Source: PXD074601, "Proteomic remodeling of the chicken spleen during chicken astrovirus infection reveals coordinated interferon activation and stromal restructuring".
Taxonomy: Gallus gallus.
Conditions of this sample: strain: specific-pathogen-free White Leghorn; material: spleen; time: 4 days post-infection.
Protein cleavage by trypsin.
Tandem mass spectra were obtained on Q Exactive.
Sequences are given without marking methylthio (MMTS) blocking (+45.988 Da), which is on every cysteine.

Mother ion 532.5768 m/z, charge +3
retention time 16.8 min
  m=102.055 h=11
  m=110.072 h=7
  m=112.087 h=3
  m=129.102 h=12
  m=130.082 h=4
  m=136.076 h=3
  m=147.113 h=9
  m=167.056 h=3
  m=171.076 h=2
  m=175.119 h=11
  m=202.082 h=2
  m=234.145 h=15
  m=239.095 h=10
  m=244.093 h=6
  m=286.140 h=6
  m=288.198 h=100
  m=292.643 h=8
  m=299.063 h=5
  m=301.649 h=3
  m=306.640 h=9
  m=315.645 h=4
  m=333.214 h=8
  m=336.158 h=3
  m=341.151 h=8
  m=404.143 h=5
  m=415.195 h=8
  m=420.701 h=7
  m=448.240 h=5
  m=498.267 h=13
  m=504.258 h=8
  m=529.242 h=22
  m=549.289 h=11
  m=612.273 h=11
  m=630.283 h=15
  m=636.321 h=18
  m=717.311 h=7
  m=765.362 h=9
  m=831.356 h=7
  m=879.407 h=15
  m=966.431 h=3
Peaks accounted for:
m/z 147.113: y1
m/z 234.145: y2
m/z 333.214: y3
m/z 448.240: y4
m/z 549.289: y5
m/z 636.321: y6
m/z 765.362: y7
m/z 879.407: y8
m/z 966.431: y9
m/z 415.195: b3
m/z 529.242: b4
m/z 630.283: b5
m/z 315.645: b5++
m/z 717.311: b6
m/z 831.356: b7
m/z 129.102: y1-H2O
m/z 612.273: b5-H2O
m/z 306.640: b5-H2O++
m/z 202.082: int(SN)
m/z 244.093: int(EN)
m/z 102.055: imm E
m/z 112.087: imm R-NH3
Match: REENTSNESTDVSK
Chance of being right: 99%
Modifications: none | Elemental formula: C61H102N20O30 | Precursor mass error: +0.9 ppm | Bond coverage: 11 of 13 | From protein: histone acetyltransferase (EP300, A0A8V0YJ98) | Residues: 1547-1560 | Species: Gallus gallus | Stretches of unproven order: R1-E3